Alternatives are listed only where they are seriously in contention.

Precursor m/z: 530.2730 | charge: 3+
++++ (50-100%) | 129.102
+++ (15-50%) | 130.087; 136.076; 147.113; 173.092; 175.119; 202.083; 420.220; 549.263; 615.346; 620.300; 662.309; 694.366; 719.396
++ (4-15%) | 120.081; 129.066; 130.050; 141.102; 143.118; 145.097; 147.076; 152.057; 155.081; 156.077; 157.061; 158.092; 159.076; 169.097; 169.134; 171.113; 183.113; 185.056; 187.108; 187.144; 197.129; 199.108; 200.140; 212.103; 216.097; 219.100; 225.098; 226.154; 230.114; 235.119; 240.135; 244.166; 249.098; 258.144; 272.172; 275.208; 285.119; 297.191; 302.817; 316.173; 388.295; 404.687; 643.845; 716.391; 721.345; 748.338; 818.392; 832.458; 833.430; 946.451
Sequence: SNTALRGPATAESSAR [almost certain]
Modifications: none | Precursor mass error: +0.4 ppm | Bonds covered: 8 of 15 | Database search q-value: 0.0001 | Peptide ends: one end was not made by the enzyme | Stretches of unproven order: S1-N2, A4-R6, G7-A9, S13-A15
Assignments: 420.220 y4; 175.119 y1; 620.300 y6; 549.263 y5; 202.083 b2; 694.366 y14 2+; 643.845 y13 2+; 721.345 y7; 946.451 y10; 285.119 b3-H2O; 185.056 b2-NH3; 158.092 y1-NH3

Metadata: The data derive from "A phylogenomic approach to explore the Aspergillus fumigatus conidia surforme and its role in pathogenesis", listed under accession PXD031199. Sample conditions: material: conidial surface peptides (trypsin shaving); medium: potato dextrose agar. The enzyme used for digestion was trypsin. The instrument was Q Exactive HF.